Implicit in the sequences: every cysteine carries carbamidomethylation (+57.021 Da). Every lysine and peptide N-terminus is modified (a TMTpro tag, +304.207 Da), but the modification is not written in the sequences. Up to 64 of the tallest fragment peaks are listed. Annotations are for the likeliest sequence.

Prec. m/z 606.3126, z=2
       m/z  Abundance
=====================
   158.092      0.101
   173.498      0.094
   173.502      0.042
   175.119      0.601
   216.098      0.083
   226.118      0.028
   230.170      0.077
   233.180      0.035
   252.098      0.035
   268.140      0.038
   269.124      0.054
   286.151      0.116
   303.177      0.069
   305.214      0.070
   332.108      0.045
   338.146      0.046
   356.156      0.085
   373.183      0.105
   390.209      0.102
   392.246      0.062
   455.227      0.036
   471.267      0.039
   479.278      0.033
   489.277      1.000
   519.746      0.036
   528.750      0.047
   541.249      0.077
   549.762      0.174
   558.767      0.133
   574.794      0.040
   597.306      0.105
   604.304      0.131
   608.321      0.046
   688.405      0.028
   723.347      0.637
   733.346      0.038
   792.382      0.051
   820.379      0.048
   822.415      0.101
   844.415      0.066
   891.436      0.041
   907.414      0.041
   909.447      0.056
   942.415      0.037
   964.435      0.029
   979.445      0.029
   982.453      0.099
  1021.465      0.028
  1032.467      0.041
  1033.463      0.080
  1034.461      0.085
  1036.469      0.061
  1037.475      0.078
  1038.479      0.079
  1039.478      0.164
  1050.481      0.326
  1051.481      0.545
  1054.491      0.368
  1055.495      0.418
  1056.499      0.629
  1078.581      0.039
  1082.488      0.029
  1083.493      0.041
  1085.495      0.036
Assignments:
158.092,y1-17
175.119,y1
216.098,int. SQ
286.151,y2-17
303.177,y2
305.214,intact tag
332.108,int. SED
373.183,y3-17
390.209,y3
392.246,b1
471.267,y4-18
479.278,b2
489.277,y4
597.306,parent-18^2
604.304,y5
608.321,b3
723.347,b4
733.346,y6
820.379,y7
822.415,b5
891.436,b6-18
909.447,b6
Suggested sequence: SSEDVSQR (prob. 99%)
PTMs: only the fixed ones
Chemical formula: C42[13C]7H83N13[15N]2O20
Error: -0.6 ppm
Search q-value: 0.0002
Protein match: MAP kinase-activating death domain protein (Madd, O08873)
Protein positions: 1229-1236
Precursor neutral mass: 1210.611 Da
Order not fixed by the main ion series: none

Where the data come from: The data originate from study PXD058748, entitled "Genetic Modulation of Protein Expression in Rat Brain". The sample derives from Rattus norvegicus. Sample conditions: material: whole brain. Enzyme used for proteolysis: trypsin. How were the spectra acquired? On Orbitrap Fusion, using HCD.